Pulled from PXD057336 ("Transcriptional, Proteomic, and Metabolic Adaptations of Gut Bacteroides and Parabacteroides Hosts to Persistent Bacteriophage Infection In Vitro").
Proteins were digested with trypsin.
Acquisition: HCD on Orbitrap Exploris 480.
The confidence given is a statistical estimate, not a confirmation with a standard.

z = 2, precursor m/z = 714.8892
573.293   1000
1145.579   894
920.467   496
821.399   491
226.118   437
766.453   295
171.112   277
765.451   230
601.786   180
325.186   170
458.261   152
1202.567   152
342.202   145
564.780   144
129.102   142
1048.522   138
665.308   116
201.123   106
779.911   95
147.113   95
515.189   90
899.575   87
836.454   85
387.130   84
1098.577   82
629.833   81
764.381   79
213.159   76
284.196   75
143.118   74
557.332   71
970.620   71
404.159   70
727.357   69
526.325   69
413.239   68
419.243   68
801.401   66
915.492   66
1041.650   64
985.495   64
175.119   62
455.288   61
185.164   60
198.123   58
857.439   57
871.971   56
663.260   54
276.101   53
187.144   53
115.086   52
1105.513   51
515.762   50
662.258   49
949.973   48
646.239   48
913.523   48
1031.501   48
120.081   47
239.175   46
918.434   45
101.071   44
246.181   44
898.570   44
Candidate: VAIPQVGVMDMLR (firm)
Molecular formula: C62H109N17O17S2
Theoretical neutral mass: 1427.7629 Da
Precursor error: +0.7 ppm
Explained intensity: 57%
Bond coverage: 9 of 12
Precursor neutral mass: 1427.764 Da
Peak annotations:
573.293   1000 y10^2
1145.579   894 y10
920.467   496 y8
821.399   491 y7
226.118   437 internal PQ
766.453   295 unknown
171.112   277 b2
765.451   230 unknown
601.786   180 unknown
325.186   170 internal PQV
458.261   152 unknown
1202.567   152 unknown
342.202   145 unknown
564.780   144 y10-NH3^2
129.102   142 unknown
1048.522   138 y9
665.308   116 y5
201.123   106 unknown
779.911   95 unknown
147.113   95 unknown
515.189   90 unknown
899.575   87 unknown
836.454   85 unknown
387.130   84 unknown
1098.577   82 unknown
629.833   81 y11^2
764.381   79 y6
213.159   76 unknown
284.196   75 b3
143.118   74 a2
557.332   71 unknown
970.620   71 unknown
404.159   70 unknown
727.357   69 unknown
526.325   69 unknown
413.239   68 unknown
419.243   68 y3
801.401   66 unknown
915.492   66 unknown
1041.650   64 unknown
985.495   64 unknown
175.119   62 y1
455.288   61 unknown
185.164   60 unknown
198.123   58 internal PQ-CO
857.439   57 unknown
871.971   56 unknown
663.260   54 unknown
276.101   53 unknown
187.144   53 unknown
115.086   52 unknown
1105.513   51 unknown
515.762   50 y9-H2O^2
662.258   49 unknown
949.973   48 unknown
646.239   48 unknown
913.523   48 unknown
1031.501   48 y9-NH3
120.081   47 unknown
239.175   46 unknown
918.434   45 unknown
101.071   44 immonium Q
246.181   44 unknown
898.570   44 unknown
Likely also present: RLETVEEAGIKEGDEIEVK/3 at m/z 715.37, with y1 147.113, y2 246.181, b7 857.439, y8 918.434, b9 985.495, b10 1098.577